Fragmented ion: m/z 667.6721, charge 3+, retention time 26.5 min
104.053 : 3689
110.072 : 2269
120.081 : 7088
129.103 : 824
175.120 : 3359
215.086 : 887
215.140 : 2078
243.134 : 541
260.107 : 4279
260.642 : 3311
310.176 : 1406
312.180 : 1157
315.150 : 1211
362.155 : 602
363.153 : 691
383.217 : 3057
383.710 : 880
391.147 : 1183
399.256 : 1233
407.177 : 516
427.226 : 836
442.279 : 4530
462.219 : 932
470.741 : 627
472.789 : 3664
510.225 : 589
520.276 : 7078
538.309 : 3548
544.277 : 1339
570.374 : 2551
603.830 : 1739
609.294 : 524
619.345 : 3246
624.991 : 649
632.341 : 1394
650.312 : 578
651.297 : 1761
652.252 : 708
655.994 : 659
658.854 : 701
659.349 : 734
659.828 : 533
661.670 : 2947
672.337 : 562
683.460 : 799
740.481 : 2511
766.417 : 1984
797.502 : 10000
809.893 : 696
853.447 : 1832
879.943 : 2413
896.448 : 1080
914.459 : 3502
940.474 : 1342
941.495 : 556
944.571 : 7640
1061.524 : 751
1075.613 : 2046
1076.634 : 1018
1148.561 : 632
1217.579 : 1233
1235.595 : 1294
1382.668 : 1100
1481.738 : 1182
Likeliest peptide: ELAERVTDFSSFVHAHR
Match confidence: almost certain
Mods: none
Theoretical neutral mass: 1999.9864 Da
Precursor mass error: +4.0 ppm
Explained intensity: 48%
Bonds covered: 10 of 16
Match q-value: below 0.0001
Neutral mass: 1999.994 Da
Labelled peaks: 175.12 (y_1), 312.18 (y_2), 383.22 (y_3), 520.28 (y_4), 260.64 (y_4++), 619.35 (y_5), 310.18 (y_5++), 766.42 (y_6), 383.71 (y_6++), 853.45 (y_7), 427.23 (y_7++), 940.47 (y_8), 470.74 (y_8++), 544.28 (y_9++), 879.94 (y_15++), 243.13 (b_2), 914.46 (b_8), 1061.52 (b_9), 1148.56 (b_10), 1235.60 (b_11), 1382.67 (b_12), 1481.74 (b_13), 809.89 (b_14++), 896.45 (b_8-H2O), 1217.58 (b_11-H2O), 609.29 (b_11-H2O++), 215.14 (a_2), 661.67 (p-H2O+++), 110.07 (imm(H)), 120.08 (imm(F))
Probably co-isolated: AGMMFGGIKPGLR (2+, m/z 667.86): 260.11 (b_3), 391.15 (b_4), 442.28 (y_4), 570.37 (y_5), 683.46 (y_6), 740.48 (y_7), 797.50 (y_8), 944.57 (y_9), 1075.61 (y_10)

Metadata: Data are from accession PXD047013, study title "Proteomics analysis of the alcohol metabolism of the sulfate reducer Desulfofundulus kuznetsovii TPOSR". The sample derives from Desulfofundulus sp. TPOSR. The digestion used trypsin. MS2 spectra: HCD, acquired on Orbitrap Exploris 480.